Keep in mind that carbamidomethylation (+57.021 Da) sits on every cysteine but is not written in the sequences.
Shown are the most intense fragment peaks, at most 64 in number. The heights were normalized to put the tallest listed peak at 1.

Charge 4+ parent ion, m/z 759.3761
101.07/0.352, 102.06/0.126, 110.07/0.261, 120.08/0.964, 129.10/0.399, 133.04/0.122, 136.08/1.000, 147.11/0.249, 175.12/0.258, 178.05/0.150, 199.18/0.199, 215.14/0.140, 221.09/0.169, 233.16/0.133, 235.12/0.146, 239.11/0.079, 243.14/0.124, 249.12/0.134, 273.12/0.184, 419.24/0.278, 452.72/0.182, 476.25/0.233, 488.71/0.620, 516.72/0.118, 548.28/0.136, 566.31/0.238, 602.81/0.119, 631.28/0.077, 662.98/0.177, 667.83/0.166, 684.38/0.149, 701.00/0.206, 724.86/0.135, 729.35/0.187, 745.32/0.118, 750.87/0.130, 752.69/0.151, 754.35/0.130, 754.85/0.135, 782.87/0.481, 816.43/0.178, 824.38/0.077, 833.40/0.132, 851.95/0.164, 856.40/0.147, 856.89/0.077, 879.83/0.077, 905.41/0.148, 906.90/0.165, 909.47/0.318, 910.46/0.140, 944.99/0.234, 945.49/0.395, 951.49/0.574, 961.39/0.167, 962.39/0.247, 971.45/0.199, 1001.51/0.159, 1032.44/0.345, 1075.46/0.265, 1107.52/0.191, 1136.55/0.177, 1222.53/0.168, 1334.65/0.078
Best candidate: GRSDSGANTDALADALAIVQHHDAVSGTQR picked at isotope +1 90%
Elemental formula: C123H201N43O47
Monoisotopic mass: 3032.4660 Da
Backbone bonds with an ion: 13 of 29
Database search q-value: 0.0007
Protein match: Alpha-mannosidase (RchiOBHm_Chr2g0176491, A0A2P6S6R7)
Residues: 391-420
Fragment assignments:
- 945.49: y18^2 iso1
- 101.07: imm(Q)
- 1032.44: b11
- 909.47: y17^2
- 110.07: imm(H)
- 175.12: y1
- 962.39: b10 iso1
- 944.99: y18^2
- 1107.52: y10
- 816.43: y15^2
- 1136.55: y22-NH3^2
- 961.39: b10
- 667.83: y12^2
- 851.95: y16^2
- 1001.51: y19^2
- 548.28: y5
- 754.85: parent-NH3^4
- 833.40: y8
- 516.72: b11^2
- 745.32: b8
- 1334.65: y12
- 631.28: b7

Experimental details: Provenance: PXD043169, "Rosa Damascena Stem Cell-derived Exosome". Sample: Rosa x damascena. The sample: material: stem cell-derived exosome; extract: SDS-PAGE in-gel tryptic digest. The peptides result from digestion with trypsin. Note that the instrument was Q Exactive.